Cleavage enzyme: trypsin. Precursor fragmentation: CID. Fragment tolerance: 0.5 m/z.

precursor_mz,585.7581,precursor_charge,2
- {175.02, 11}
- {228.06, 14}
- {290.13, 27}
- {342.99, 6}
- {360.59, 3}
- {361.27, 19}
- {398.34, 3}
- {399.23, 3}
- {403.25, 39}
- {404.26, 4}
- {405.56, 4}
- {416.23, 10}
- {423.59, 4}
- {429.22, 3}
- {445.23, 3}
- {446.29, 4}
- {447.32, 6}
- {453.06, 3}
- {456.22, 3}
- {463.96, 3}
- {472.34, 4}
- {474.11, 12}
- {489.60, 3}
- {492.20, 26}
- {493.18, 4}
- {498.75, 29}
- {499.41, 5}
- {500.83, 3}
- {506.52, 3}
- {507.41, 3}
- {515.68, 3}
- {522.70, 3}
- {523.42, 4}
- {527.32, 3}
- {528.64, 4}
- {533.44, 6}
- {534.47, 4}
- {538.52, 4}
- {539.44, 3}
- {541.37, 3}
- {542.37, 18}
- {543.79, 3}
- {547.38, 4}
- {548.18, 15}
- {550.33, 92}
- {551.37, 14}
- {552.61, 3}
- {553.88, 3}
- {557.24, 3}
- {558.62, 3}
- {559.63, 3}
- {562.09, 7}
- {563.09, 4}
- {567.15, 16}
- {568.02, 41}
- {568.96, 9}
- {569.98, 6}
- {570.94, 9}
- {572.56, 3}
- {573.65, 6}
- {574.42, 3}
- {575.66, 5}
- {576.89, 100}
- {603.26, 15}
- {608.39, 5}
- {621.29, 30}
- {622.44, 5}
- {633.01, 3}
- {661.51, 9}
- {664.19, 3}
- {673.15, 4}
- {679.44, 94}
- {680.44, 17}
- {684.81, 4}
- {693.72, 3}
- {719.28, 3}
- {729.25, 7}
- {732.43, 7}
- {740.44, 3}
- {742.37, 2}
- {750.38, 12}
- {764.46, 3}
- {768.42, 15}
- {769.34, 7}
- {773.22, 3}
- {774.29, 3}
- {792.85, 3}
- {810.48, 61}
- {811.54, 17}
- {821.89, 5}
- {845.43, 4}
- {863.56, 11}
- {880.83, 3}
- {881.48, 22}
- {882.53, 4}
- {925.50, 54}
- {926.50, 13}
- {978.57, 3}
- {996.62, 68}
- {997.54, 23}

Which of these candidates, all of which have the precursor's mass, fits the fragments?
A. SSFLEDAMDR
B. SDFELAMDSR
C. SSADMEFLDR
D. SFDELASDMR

C. b and y ions matched to peaks: 9 for A, 4 for B, 16 for C and 5 for D.

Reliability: firm, 99%
Peaks accounted for: 175.02 = b2 or y1, 228.06 = b3-H2O, 290.13 = y2, 361.27 = b4, 403.25 = y3, 404.26 = y3 M+1, 492.20 = b5, 493.18 = b5 M+1, 498.75 = y8 2+, 542.37 = y9 2+, 550.33 = y4, 551.37 = y4 M+1, 576.89 = precursor-H2O 2+, 603.26 = b6-H2O, 621.29 = b6, 622.44 = b6 M+1, 661.51 = y5-H2O, 679.44 = y5, 680.44 = y5 M+1, 750.38 = b7-H2O, 768.42 = b7, 769.34 = b7 M+1, 810.48 = y6, 811.54 = y6 M+1, 881.48 = b8, 882.53 = b8 M+1, 925.50 = y7, 926.50 = y7 M+1, 996.62 = y8, 997.54 = y8 M+1